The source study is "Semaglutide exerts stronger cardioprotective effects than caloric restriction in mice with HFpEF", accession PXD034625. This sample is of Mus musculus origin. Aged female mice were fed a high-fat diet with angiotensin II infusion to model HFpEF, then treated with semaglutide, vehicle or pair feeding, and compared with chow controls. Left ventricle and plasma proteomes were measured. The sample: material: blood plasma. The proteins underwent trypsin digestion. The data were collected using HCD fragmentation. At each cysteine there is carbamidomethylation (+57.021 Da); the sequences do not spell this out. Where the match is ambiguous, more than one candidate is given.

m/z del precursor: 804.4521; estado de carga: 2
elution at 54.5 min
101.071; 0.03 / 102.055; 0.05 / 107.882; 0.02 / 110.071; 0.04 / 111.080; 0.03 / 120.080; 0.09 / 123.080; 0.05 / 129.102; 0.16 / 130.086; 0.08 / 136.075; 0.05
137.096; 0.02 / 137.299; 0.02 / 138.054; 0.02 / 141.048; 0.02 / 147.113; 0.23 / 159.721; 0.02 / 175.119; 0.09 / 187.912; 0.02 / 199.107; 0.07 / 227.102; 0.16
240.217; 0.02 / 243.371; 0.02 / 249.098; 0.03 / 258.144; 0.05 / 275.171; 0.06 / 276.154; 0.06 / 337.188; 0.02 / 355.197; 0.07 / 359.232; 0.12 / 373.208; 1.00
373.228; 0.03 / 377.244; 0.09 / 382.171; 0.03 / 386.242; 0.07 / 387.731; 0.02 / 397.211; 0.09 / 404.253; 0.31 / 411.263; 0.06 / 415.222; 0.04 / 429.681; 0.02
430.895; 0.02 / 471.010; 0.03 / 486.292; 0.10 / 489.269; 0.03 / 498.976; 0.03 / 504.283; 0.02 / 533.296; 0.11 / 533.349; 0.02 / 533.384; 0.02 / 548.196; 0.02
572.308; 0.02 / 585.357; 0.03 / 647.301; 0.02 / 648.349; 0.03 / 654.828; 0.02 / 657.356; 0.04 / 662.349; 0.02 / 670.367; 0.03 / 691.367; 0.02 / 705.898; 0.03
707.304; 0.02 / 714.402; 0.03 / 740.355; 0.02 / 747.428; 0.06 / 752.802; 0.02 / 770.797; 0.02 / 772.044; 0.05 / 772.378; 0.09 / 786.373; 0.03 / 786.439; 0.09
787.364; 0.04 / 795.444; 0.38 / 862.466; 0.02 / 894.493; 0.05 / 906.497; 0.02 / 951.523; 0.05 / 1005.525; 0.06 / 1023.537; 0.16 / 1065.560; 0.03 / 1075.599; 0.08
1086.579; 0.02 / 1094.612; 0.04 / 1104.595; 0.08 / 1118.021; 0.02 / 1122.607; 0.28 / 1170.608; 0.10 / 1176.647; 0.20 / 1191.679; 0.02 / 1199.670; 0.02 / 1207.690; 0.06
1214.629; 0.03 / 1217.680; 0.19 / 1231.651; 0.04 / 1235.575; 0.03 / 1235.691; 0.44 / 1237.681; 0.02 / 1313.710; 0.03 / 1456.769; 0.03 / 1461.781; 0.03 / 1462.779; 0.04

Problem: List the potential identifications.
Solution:
  ITVPEEPKEVIPEK | very strong

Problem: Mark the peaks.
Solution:
y(1) 147.113
y(2) 276.154
y(3) 373.208
y(4) 486.292
y(5) 585.357
y(6) 714.402
b(4) 411.263
b(8) 894.493
b(9) 1023.537
b(10) 1122.607
b(11) 1235.691
b(13) 1461.781
y(1)-H2O 129.102
y(1)-NH3 130.086
y(2)-H2O 258.144
y(3)-H2O 355.197
b(9)-H2O 1005.525
b(10)-H2O 1104.595
b(11)-H2O 1217.680
a(10) 1094.612
a(11) 1207.690
parent-H2O^2 795.444
PE-CO internal 199.107
PE internal 227.102
imm(E) 102.055
b(13)+i 1462.779